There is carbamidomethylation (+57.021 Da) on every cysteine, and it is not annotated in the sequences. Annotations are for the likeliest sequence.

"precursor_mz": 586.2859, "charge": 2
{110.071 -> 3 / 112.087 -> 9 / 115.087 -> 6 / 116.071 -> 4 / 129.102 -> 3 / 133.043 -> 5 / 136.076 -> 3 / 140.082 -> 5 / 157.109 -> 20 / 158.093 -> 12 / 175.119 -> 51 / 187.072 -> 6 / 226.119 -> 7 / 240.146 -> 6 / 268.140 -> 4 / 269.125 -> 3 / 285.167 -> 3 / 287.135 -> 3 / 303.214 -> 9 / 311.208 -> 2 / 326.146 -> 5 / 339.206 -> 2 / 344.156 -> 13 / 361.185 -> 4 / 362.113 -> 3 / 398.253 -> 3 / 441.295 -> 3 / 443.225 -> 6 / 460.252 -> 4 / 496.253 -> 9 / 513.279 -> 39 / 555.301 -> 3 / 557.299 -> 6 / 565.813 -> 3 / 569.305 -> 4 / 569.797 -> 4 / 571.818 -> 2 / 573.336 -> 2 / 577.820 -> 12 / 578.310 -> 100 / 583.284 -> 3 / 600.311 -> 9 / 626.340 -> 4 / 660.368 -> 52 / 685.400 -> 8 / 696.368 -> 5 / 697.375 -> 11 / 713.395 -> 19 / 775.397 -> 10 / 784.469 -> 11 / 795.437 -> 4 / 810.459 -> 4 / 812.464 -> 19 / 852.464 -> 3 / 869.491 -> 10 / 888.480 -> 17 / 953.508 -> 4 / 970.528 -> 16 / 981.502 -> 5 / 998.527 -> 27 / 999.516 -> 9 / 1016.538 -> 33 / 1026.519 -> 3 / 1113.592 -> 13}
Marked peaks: immonium H at 110.07 | immonium R-NH3 at 112.09 | immonium C(cam) at 133.04 | y1-H2O+ at 157.11 | y1-NH3+ at 158.09 | y1+ at 175.12 | y2+ at 303.21 | b3+ at 362.11 | y4+ at 555.30 | y5+ at 626.34 | y6+ at 697.38 | y7+ at 810.46
Match: NSCIAAHDKR (good, 85%)
Mass error: +0.7 ppm; Source protein: Transforming growth factor-beta-induced protein ig-h3 (TGFBI, Q15582); Species: Homo sapiens; Neutral mass: 1170.557 Da; Termini: one end was not made by the enzyme

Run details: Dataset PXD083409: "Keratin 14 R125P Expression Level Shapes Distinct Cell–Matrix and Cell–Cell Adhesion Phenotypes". The sample was prepared from Homo sapiens. The sample: material: integrin adhesion complexes from keratinocytes; time: 72 h culture; extract: DTBP-crosslinked integrin adhesion complex isolation, in-gel trypsin digestion. enzyme=trypsin. The mass spectrometer used for acquisition was Q Exactive HF.